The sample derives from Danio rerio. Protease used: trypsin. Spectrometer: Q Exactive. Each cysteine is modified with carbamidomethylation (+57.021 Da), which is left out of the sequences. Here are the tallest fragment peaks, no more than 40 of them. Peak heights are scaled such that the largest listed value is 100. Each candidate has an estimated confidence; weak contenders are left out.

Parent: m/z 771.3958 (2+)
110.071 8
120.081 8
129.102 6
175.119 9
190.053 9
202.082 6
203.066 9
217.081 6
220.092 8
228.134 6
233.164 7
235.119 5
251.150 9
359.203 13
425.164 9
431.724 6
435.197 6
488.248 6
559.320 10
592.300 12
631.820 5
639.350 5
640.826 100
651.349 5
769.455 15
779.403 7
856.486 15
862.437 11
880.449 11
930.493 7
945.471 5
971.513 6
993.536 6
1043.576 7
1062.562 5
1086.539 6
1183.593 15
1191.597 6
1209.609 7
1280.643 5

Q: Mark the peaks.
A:
  220.09 y2
  251.15 b2
  651.35 b6
  779.40 b7
  880.45 b8
  993.54 b9
  1209.61 b11
  202.08 y2-H2O
  203.07 y2-NH3
  862.44 b8-H2O
  431.72 b8-H2O²⁺
  1062.56 b10-H2O
  1191.60 b11-H2O
  110.07 Imm-H

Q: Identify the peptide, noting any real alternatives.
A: IHATLDQTLSELNS - very high

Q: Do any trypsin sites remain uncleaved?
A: None present.

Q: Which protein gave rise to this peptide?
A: Tropomyosin 3 (tpm3, A0A2R8Q650), residues 270 to 283.